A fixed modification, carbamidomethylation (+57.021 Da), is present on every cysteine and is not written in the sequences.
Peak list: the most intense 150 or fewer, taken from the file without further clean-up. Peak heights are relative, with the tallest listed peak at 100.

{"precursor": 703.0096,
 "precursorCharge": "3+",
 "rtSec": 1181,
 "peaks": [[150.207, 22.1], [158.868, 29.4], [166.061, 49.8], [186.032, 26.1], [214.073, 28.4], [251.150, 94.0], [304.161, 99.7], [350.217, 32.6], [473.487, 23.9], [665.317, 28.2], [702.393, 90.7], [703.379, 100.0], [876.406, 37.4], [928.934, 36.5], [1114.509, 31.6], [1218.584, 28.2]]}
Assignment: IHVQGSSANVTHTINEDER, probability 0.90
Calculated monoisotopic mass: 2106.0090 Da
Precursor mass error: -1.0 ppm
Share of listed intensity explained: 47%
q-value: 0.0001
Source protein: Fimbrin (ASPBRDRAFT_59044, A0A1L9U7G7)
Organism: Aspergillus brasiliensis
Precursor neutral mass: 2106.007 Da
Ion assignments:
b2 251.150
y2 304.161
b3 350.217
y18^3 665.317
y7 876.406
y17^2 928.934
y9 1114.509

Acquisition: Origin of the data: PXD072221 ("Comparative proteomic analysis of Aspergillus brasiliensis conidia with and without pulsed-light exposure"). Species of origin: Aspergillus brasiliensis CBS 101740. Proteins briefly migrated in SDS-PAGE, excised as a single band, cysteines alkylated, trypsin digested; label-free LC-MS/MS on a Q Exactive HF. Sample conditions: strain: CBS 101740; material: conidia; treatment: untreated control; dose: 0 J/cm2. Proteins were subjected to digestion with trypsin. Data acquired on Q Exactive HF.